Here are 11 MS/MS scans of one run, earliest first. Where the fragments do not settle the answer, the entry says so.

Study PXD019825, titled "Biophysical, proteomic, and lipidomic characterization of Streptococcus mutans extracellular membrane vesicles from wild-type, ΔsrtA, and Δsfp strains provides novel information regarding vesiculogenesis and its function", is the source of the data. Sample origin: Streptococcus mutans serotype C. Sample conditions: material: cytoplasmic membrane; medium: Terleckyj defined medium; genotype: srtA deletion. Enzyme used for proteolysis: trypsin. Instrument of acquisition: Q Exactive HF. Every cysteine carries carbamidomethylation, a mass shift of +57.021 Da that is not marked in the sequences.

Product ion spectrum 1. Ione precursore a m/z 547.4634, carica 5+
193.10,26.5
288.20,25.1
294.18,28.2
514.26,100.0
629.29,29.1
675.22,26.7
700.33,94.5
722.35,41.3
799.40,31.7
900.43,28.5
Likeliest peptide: TTDSAGKEIKPEMDSDKTVAN[Deamidated]GYFK
Confidence: fairly confident, 90%
Precursor error: -1.6 ppm
Fragment annotation: 294.18: y2 | 514.26: y4 | 629.29: y5 | 700.33: y6 | 799.40: y7 | 900.43: y8

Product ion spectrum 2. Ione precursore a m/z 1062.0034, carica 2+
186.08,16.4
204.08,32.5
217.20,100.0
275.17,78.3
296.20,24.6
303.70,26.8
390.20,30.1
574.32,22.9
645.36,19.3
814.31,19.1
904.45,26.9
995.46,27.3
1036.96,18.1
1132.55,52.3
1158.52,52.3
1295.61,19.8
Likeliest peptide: KSENTDDTVEVMQAALDGAK at M+1
Confidence: fairly confident, 90%
Fragment annotation: 275.17: y3 | 390.20: y4 | 574.32: y6 | 645.36: y7 | 904.45: y9 | 1132.55: y11

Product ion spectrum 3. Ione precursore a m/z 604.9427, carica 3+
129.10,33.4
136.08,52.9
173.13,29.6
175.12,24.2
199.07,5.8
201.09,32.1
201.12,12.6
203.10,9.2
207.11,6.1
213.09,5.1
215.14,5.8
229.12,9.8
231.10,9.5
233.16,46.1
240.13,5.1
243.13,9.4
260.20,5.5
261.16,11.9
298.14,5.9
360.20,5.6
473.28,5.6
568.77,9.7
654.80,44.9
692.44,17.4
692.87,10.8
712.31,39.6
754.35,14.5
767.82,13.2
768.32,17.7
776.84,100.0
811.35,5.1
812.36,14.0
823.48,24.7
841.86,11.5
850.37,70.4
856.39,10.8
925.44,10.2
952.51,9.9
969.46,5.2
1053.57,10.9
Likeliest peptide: LFEDSFSYSNQLGQR with a sodium ion in place of a proton (+21.982 Da) (unlocalised)
Confidence: tentative, 40%
Fragment annotation: 136.08: Y immonium | 175.12: y1 | 233.16: a2 | 261.16: b2 | 360.20: y3 | 473.28: y4 | 712.31: y12++ | 767.82: y13-H2O++ | 768.32: y13-NH3++ | 776.84: y13++ | 841.86: y14-NH3++ | 850.37: y14++

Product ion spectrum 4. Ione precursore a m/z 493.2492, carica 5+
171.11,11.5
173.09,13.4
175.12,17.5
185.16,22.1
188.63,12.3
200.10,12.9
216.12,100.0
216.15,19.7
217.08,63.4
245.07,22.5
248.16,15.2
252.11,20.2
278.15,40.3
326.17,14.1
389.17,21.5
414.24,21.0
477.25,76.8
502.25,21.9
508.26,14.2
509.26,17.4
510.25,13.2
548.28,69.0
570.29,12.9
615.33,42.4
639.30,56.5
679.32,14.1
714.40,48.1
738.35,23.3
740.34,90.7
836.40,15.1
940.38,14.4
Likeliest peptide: NHHLIVLAEGVMHGEEFAAQMK at M+1
Confidence: fairly confident, 90%
Fragment annotation: 252.11: b2 | 278.15: y2 | 414.24: b7++ | 477.25: y4 | 502.25: b4 | 548.28: y5 | 615.33: b5 | 714.40: b6

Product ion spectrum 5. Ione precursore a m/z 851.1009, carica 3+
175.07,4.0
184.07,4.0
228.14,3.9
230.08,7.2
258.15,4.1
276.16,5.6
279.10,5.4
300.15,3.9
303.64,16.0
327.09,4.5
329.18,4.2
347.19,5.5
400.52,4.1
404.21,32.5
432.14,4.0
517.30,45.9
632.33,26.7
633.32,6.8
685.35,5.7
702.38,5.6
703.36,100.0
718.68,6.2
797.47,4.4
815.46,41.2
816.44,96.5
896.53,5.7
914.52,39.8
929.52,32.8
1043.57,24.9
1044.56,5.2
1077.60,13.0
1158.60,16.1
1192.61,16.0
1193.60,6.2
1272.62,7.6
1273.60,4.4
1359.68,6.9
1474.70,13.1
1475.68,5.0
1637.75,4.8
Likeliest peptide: LKATNSSLVYDSNN[Deamidated]NLIADLGAEK
Confidence: leaning, 65%
Other contenders: LKATNSSLVYDSNNN[Deamidated]LIADLGAEK (doubtful, 35%)
The peaks do not settle the modification site.
Fragment annotation (best match): 175.07: SS internal | 228.14: NL internal | 230.08: NN[Deamidated] internal | 258.15: y2-H2O | 276.16: y2 | 279.10: YD internal | 300.15: IAD internal | 329.18: y3-H2O | 347.19: y3 | 404.21: y4 | 517.30: y5 | 632.33: y6 | 685.35: b7-NH3 | 702.38: b7 | 703.36: y7 | 815.46: b8 | 816.44: y8 | 896.53: b9-H2O | 914.52: b9 | 929.52: y9 | 1043.57: y10 | 1077.60: b10 | 1158.60: y11 | 1192.61: b11 | 1272.62: y12 | 1359.68: y13 | 1474.70: y14 | 1637.75: y15

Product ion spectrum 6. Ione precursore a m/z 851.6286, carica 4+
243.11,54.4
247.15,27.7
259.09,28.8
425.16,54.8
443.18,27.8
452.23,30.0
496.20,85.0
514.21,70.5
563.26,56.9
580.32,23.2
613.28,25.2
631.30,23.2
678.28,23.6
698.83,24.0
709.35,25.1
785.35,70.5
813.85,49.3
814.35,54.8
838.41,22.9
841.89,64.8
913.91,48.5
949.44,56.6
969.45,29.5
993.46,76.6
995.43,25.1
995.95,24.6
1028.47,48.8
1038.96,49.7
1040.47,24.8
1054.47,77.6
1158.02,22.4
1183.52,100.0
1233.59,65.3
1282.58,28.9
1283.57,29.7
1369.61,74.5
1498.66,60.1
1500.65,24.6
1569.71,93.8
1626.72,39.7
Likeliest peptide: ETETAVNQSEEEASSQIAESVESEEEKYNR at M+1
Confidence: fairly confident, 85%
Fragment annotation: 243.11: NQ internal | 259.09: EE internal | 443.18: b4-H2O | 452.23: y3 | 514.21: b5-H2O | 580.32: y4 | 613.28: b6-H2O | 631.30: b6 | 709.35: y5 | 785.35: y13++ | 838.41: y6 | 841.89: y14++ | 949.44: y16++ | 1028.47: y18++ | 1054.47: y8 | 1183.52: y9 | 1282.58: y10 | 1283.57: y10 isotope | 1369.61: y11 | 1498.66: y12 | 1569.71: y13

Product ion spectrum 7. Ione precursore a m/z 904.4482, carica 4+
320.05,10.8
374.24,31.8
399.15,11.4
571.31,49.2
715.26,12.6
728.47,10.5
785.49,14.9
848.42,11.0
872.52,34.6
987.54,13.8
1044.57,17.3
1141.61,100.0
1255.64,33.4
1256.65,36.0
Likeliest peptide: TVTSQNENGETISTNAIQTDAAINPGN[Deamidated]SGGALINIK
Confidence: tentative, 60%
Fragment annotation: 374.24: y3 | 571.31: y12++ | 728.47: y7 | 785.49: y8 | 872.52: y9 | 987.54: y10 | 1044.57: y11 | 1141.61: y12

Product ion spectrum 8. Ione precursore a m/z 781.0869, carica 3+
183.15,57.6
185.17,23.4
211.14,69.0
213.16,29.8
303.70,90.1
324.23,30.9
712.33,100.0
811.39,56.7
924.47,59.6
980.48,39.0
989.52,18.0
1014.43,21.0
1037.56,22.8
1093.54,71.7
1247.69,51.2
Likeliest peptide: FKQSSDSSLIPLIIVGNYSSGK at M+1
Confidence: fairly confident, 90%
Fragment annotation: 183.15: IP-CO internal | 185.17: IV-CO internal | 211.14: IP internal | 213.16: IV internal | 324.23: LIP internal | 712.33: y7 | 811.39: y8 | 924.47: y9 | 1037.56: y10 | 1093.54: b10 | 1247.69: y12

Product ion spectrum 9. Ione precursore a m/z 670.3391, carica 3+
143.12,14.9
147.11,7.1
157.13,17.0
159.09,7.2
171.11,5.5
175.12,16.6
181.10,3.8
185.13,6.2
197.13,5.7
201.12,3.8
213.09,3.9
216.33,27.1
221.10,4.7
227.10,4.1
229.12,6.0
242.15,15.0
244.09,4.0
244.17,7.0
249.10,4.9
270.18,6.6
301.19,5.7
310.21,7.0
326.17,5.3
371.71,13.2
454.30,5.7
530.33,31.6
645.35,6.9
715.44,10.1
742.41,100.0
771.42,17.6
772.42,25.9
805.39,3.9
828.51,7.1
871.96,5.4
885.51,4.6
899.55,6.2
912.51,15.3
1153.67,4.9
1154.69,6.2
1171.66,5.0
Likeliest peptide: GLYENEVYQGIPDLLER at M+1
Confidence: fairly confident, 90%
Fragment annotation: 143.12: a2 | 171.11: b2 | 175.12: y1 | 201.12: EV-CO internal | 213.09: PD internal | 229.12: EV internal | 244.09: EN internal | 326.17: IPD internal | 371.71: y6++ | 530.33: y4 | 645.35: y5 | 742.41: y6 | 912.51: y8

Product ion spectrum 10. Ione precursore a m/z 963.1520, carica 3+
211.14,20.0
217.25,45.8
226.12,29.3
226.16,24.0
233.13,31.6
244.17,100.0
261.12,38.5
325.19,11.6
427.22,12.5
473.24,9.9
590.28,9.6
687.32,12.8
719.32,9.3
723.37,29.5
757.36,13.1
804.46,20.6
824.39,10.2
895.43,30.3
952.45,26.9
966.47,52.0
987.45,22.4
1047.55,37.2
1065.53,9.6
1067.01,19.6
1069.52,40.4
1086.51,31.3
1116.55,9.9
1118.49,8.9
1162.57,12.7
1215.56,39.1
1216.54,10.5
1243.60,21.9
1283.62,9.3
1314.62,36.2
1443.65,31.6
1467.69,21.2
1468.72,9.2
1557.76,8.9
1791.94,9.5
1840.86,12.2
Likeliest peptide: YPLTDYELTPQVAIVDPEFVMTVPK + a sodium ion in place of a proton (+21.982 Da) (site open)
Confidence: tentative, 40%
Fragment annotation: 226.16: y2-H2O | 233.13: a2 | 244.17: y2 | 261.12: b2 | 325.19: PQV internal | 427.22: PLTD internal | 473.24: PEFV internal | 590.28: b5 | 1047.55: y9 | 1118.49: b9 | 1162.57: y10 | 1215.56: b10

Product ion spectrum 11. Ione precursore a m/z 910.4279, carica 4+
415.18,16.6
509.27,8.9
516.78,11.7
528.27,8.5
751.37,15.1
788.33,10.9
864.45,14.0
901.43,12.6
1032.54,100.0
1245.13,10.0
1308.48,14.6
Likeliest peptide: ADIDIMEIAN[Deamidated]VPMFNETEDQTDLPAIQNFNTK
Confidence: doubtful, 20%
Other contenders: ADIDIMEIANVPMFN[Deamidated]ETEDQTDLPAIQNFNTK (doubtful, 15%); ADIDIMEIANVPMFNETEDQTDLPAIQNFNTK at M+1 (doubtful, 15%)
Deamidation and a 13C precursor both add about 1 Da.
Fragment annotation (best match): 415.18: b4 | 509.27: y4 | 516.78: y9++ | 528.27: b5 | 751.37: y6 | 864.45: y7 | 901.43: b8 | 1032.54: y9